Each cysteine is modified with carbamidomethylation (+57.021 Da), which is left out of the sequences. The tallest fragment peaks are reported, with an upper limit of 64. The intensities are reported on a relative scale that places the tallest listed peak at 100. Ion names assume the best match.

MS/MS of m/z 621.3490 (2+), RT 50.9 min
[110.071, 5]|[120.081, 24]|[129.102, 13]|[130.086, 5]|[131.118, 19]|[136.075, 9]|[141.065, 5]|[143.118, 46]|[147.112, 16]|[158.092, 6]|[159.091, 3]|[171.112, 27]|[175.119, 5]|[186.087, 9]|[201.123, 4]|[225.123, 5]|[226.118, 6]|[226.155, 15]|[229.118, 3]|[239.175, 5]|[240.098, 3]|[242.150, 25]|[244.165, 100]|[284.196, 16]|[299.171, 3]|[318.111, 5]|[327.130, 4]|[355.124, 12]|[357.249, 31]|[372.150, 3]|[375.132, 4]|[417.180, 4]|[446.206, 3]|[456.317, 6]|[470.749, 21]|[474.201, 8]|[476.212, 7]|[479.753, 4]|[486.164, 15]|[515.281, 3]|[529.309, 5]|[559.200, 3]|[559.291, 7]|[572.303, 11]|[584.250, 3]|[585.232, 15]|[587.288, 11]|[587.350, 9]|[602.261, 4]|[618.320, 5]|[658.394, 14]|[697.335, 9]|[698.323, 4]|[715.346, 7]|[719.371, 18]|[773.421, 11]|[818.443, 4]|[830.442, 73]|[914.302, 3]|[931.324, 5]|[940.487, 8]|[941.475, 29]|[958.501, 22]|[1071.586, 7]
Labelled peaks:
* 147.112 = y1
* 244.165 = y2
* 357.249 = y3
* 456.317 = y4
* 658.394 = y6
* 773.421 = y7
* 830.442 = y8
* 958.501 = y9
* 479.753 = y9++
* 1071.586 = y10
* 171.112 = b2
* 284.196 = b3
* 129.102 = y1-H2O
* 130.086 = y1-NH3
* 226.155 = y2-H2O
* 941.475 = y9-NH3
* 143.118 = a2
* 158.092 = int QG-CO
* 186.087 = int QG
* 242.150 = int LQ
* 299.171 = int LQG
* 318.111 = int N[Deamidated]AM
* 372.150 = int QGN[Deamidated]A
* 375.132 = int GN[Deamidated]AM
* 417.180 = int N[Deamidated]AMV
Proposed peptide: GILQGN[Deamidated]AMVLPK - uncertain, 50%; GIIQGN[Deamidated]AMVLPK - uncertain, 50%
Observed mass: 1240.683 Da

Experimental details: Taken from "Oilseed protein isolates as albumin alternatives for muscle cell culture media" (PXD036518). Conditions of this sample: organism: Brassica napus; material: rapeseed protein isolate; extract: alkaline extraction, acid precipitation, soluble at pH 7.2, ultrafiltration 3 kDa. Digestion: trypsin. Measured on Orbitrap Exploris 480 (HCD).